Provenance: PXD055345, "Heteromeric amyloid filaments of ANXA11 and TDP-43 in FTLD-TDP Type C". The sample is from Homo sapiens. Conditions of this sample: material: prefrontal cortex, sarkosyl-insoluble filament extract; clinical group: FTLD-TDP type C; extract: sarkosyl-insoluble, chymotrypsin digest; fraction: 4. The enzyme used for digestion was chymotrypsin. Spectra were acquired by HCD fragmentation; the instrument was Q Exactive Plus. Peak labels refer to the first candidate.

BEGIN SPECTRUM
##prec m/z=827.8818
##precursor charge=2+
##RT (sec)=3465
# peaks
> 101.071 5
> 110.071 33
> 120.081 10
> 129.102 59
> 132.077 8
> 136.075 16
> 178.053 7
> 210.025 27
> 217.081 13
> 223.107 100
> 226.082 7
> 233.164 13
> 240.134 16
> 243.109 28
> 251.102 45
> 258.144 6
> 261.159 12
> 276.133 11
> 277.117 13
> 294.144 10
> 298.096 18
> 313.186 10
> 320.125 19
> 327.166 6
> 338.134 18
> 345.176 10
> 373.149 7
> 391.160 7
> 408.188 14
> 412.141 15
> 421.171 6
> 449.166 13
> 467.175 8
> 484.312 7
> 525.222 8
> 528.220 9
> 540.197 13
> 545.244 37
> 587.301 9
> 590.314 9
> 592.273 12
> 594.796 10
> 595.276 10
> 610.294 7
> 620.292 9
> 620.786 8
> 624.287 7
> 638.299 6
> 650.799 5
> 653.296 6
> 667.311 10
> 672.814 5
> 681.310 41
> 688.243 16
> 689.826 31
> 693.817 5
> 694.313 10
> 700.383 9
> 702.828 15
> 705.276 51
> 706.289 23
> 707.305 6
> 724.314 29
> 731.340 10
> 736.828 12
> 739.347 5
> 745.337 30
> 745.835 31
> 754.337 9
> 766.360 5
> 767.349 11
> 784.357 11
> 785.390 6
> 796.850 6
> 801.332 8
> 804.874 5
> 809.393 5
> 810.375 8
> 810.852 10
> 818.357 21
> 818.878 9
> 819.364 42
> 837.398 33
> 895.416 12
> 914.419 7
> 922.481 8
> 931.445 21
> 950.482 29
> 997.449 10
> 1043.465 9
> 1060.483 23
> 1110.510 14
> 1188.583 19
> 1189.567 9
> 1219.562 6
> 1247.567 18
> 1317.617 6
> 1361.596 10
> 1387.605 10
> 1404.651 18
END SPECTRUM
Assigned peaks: imm(Q) 101.071, imm(H) 110.071, imm(F) 120.081, imm(Y) 136.075, int. SE 217.081, a2 223.107, int. EK-H2O 240.134, int. NQ 243.109, b2 251.102, int. EK 258.144, y2-H2O 276.133, y2-NH3 277.117, y2 294.144, int. C[+57.0215]H 298.096, b3-H2O 320.125, int. SEK-H2O 327.166, b3 338.134, int. SEK 345.176, y3-NH3 391.160, y3 408.188, int. C[+57.0215]HN 412.141, b4-H2O 449.166, b4 467.175, int. KELI 484.312, int. IC[+57.0215]HN 525.222, y4-NH3 528.220, int. C[+57.0215]HNQ 540.197, y4 545.244, y9²⁺ 594.796, b5 595.276, b10²⁺ 624.287, y10-NH3²⁺ 650.799, b11²⁺ 681.310, y5-NH3 688.243, y11-H2O²⁺ 693.817, y11-NH3²⁺ 694.313, y11²⁺ 702.828, y5 705.276, b6 724.314, b12-NH3²⁺ 736.828, b12²⁺ 745.337, b12²⁺ isotope 745.835, y12²⁺ 784.357, y6-NH3 801.332, y6 818.357, precursor-H2O²⁺ 818.878, precursor-NH3²⁺ 819.364, b7 837.398, y7-NH3 914.419, a8 922.481, y7 931.445, b8 950.482, y8-NH3 1043.465, y8 1060.483, b9 1110.510, y9 1188.583, b10 1247.567, y10 1317.617, b11 1361.596, y11 1404.651
Possible identities: {"SYSEKELIC[+57.0215]HNQF": "almost certain"}
PTMs: carbamidomethylation on C9 | Theoretical neutral mass: 1653.7457 Da | Error: +2.0 ppm | Explained intensity: 72% | Bond coverage: 12 of 12 | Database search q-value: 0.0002 | Measured neutral mass: 1653.749 Da | Residues whose order the peaks leave open: none